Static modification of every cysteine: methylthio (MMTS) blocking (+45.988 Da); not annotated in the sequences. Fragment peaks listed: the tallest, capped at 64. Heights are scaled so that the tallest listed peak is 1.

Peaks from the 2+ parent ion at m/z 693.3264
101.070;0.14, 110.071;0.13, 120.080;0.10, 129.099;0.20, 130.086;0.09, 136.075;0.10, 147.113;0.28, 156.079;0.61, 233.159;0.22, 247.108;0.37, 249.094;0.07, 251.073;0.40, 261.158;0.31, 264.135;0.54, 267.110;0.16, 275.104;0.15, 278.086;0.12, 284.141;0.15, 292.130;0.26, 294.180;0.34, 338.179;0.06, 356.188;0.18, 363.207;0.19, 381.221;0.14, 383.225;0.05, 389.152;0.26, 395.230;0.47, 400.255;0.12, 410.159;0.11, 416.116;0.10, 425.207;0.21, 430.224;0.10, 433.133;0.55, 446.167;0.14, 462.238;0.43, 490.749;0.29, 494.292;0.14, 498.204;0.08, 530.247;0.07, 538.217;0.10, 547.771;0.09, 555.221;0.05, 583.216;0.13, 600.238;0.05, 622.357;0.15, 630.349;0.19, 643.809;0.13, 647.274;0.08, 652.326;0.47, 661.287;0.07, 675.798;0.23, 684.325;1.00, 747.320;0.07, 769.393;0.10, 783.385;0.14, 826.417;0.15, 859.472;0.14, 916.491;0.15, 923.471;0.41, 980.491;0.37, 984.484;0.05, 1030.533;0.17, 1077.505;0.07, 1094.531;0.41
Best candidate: QYNGPGM(ox)QVTFK, probability 0.99
PTMs: oxidation on M7
Elemental formula: C61H92N16O19S
Precursor error: -4.5 ppm
Explained intensity: 49%
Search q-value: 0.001
Protein: SCP domain-containing protein (HPBE_LOCUS18984, A0A183GAE5)
Taxon: Heligmosomoides polygyrus
Measured neutral mass: 1384.638 Da
Residues whose order the peaks leave open: Q1-Y2, Q8-V9
Peak annotations:
101.070 → a(1)
120.080 → imm F
130.086 → y(1)-NH3
136.075 → imm Y
147.113 → y(1)
264.135 → a(2)
275.104 → b(2)-NH3
292.130 → b(2)
294.180 → y(2)
395.230 → y(3)
446.167 → b(4)-NH3
462.238 → y(8)++
490.749 → y(9)++
547.771 → y(10)++
600.238 → b(6)-NH3
622.357 → y(5)
684.325 → prec-H2O++
769.393 → y(6)
826.417 → y(7)
859.472 → y(8)-CH4SO
916.491 → y(9)-CH4SO
923.471 → y(8)
980.491 → y(9)
1030.533 → y(10)-CH4SO
1077.505 → y(10)-NH3
1094.531 → y(10)

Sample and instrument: The sample derives from Heligmosomoides polygyrus bakeri. Sample conditions: material: excretory-secretory products; time: L4 stage (6 days post infection). The protease here was trypsin. Run on LTQ Orbitrap Elite.